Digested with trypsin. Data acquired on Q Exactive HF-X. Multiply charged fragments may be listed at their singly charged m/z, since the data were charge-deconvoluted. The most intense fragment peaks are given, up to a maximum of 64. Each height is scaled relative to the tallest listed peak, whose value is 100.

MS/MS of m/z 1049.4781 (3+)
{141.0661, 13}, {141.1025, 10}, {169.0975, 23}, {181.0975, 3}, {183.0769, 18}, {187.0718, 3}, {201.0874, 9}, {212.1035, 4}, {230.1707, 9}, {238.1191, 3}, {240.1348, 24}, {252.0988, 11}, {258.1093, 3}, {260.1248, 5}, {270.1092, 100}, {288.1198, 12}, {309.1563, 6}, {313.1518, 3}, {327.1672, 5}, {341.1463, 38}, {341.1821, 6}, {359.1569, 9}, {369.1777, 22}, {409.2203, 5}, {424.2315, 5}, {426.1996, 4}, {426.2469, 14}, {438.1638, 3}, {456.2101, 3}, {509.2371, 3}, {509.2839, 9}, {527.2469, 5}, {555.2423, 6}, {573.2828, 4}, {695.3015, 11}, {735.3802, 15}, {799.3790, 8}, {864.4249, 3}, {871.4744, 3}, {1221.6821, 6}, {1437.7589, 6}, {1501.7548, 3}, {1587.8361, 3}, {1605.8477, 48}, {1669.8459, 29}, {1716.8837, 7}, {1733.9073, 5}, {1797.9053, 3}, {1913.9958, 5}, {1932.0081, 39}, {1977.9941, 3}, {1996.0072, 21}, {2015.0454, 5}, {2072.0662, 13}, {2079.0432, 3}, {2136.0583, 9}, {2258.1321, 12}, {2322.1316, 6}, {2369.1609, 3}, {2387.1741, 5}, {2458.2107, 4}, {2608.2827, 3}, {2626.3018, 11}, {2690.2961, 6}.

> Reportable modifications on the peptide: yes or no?
Yes, it is modified: acetylation on the N-terminus, phosphorylation on T12, a TMT 6/10/11-plex tag on K20 and oxidation on M24.

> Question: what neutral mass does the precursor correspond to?
It is 3145.412 Da, since (m/z − 1.00728) × 3 gives that value.

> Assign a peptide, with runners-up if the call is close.
1. (+42.01)-SASAPAAEGEGT(+79.97)PTQPASEK(+229.16)EPEM(+15.99)PGPR [0.95]

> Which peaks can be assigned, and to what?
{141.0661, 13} [none], {141.1025, 10} [int. AP-CO], {169.0975, 23} [int. AP], {181.0975, 3} [none], {183.0769, 18} [b2-H2O], {187.0718, 3} [int. EG], {201.0874, 9} [b2], {212.1035, 4} [none], {230.1707, 9} [cleaved tag], {238.1191, 3} [none], {240.1348, 24} [int. APA], {252.0988, 11} [none], {258.1093, 3} [int. AEG], {260.1248, 5} [a3], {270.1092, 100} [b3-H2O], {288.1198, 12} [b3], {309.1563, 6} [int. PTQ-H2O], {313.1518, 3} [none], {327.1672, 5} [int. PTQ], {341.1463, 38} [b4-H2O], {341.1821, 6} [none], {359.1569, 9} [b4], {369.1777, 22} [int. PAAE], {409.2203, 5} [y4-NH3], {424.2315, 5} [none], {426.1996, 4} [int. PAAEG], {426.2469, 14} [y4], {438.1638, 3} [none], {456.2101, 3} [b5], {509.2371, 3} [b6-H2O], {509.2839, 9} [y5-CH4SO], {527.2469, 5} [b6], {555.2423, 6} [int. PAAEGE], {573.2828, 4} [y5], {695.3015, 11} [none], {735.3802, 15} [y7-CH4SO], {799.3790, 8} [y7], {864.4249, 3} [y8-CH4SO], {871.4744, 3} [int. PASEK(+229.16)E], {1221.6821, 6} [y9-CH4SO], {1437.7589, 6} [y11-CH4SO], {1501.7548, 3} [y11], {1587.8361, 3} [none], {1605.8477, 48} [y13-CH4SO], {1669.8459, 29} [y13], {1716.8837, 7} [none], {1733.9073, 5} [y14-CH4SO], {1797.9053, 3} [y14], {1913.9958, 5} [none], {1932.0081, 39} [y16-CH4SO], {1977.9941, 3} [y16-H2O], {1996.0072, 21} [y16], {2015.0454, 5} [none], {2072.0662, 13} [none], {2079.0432, 3} [y17-H3PO4], {2136.0583, 9} [y18-H3PO4], {2258.1321, 12} [none], {2322.1316, 6} [y20-H3PO4], {2369.1609, 3} [none], {2387.1741, 5} [none], {2458.2107, 4} [none], {2608.2827, 3} [none], {2626.3018, 11} [none], {2690.2961, 6} [y24-H3PO4].

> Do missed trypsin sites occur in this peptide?
No cut occurred after K20, so the count is 1.

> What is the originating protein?
Protein DEK (DEK, P35659), residues 2 to 29.